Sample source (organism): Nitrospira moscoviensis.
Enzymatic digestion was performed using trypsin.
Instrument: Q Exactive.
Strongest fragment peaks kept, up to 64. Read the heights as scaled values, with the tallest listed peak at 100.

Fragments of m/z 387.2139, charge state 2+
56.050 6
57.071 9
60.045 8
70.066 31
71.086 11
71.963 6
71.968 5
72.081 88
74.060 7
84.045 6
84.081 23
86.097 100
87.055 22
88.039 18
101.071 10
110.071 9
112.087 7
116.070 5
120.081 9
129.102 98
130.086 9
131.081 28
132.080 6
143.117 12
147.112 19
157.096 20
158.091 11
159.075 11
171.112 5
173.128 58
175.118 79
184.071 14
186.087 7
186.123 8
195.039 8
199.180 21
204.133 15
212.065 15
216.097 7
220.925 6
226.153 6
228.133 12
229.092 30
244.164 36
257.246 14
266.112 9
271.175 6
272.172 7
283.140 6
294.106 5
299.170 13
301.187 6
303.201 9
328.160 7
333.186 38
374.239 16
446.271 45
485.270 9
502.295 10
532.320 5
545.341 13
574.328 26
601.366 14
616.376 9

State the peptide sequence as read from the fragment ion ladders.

Since the precursor at m/z 387.2139 has charge 2+, its neutral mass is 772.413 Da.

From the C-terminus, the y series, with water plus one proton (19.018) as its origin:
y1 175.118: +156.100 = R
y3 333.186: +158.068 = a gap, perhaps A + S, or G + T
y4 446.271: +113.085 = L/I
y5 545.341: +99.070 = V
Last y -> MH+ (whole peptide): 228.08 = a gap, perhaps M + P, or N + N

The b-ion series, read from the N-terminus, with a start of 1.007 (one proton):
b2 229.092: +228.085 = a gap, perhaps M + P, or N + N
b3 328.160: +99.068 = V

Reading, N- to C-terminus: <228.085>VL<158.068>R (unresolved stretches are given as masses). L = Leu or Ile.

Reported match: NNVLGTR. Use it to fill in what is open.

- NN: calculated 228.086, observed 228.085
- GT: calculated 158.069, observed 158.068
Its calculated mass is 772.419 Da, and the precursor gives 772.413.

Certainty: 90%
Assigned peaks: 175.118 [y1], 333.186 [y3], 446.271 [y4], 545.341 [y5], 229.092 [b2], 328.160 [b3], 158.091 [y1-NH3], 212.065 [b2-NH3], 87.055 [a1], 72.081 [Imm-V], 74.060 [Imm-T], 86.097 [Imm-L/I], 112.087 [Imm-R-NH3]